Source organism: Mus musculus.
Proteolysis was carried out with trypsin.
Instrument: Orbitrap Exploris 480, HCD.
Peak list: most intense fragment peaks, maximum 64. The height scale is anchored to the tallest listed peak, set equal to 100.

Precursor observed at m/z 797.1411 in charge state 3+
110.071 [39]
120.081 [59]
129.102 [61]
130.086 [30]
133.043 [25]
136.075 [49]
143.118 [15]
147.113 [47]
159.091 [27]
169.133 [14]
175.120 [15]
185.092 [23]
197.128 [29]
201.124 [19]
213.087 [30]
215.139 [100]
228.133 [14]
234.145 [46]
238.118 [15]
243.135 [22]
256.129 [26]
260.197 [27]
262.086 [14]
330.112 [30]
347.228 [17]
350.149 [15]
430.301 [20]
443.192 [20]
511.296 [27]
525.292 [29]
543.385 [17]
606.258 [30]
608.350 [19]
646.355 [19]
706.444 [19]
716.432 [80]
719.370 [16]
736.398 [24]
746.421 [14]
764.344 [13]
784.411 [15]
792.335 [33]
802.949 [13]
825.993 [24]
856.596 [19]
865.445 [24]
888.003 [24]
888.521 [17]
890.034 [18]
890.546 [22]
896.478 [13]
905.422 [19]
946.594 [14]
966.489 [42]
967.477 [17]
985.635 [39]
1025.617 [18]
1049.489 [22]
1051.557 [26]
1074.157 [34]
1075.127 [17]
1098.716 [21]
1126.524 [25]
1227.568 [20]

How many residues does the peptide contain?
Residues: 23.

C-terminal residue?
Lysine, K.

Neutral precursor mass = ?
The calculation (m/z − 1.00728) × 3 returns 2388.401 Da.

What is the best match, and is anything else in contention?
ELPSALKSALSGHLETVILGLLK, almost certain, 99%

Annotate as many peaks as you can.
- y1, 147.113
- y2, 260.197
- y4, 430.301
- y5, 543.385
- y8, 856.596
- y9, 985.635
- y10, 1098.716
- y16 2+, 825.993
- y17 2+, 890.034
- y18 2+, 946.594
- y20 2+, 1025.617
- y21 2+, 1074.157
- y21 3+, 716.432
- b2, 243.135
- b13 2+, 646.355
- y1-H2O, 129.102
- y1-NH3, 130.086
- a2, 215.139
- PSA-H2O internal, 238.118
- PSA internal, 256.129
- immonium H, 110.071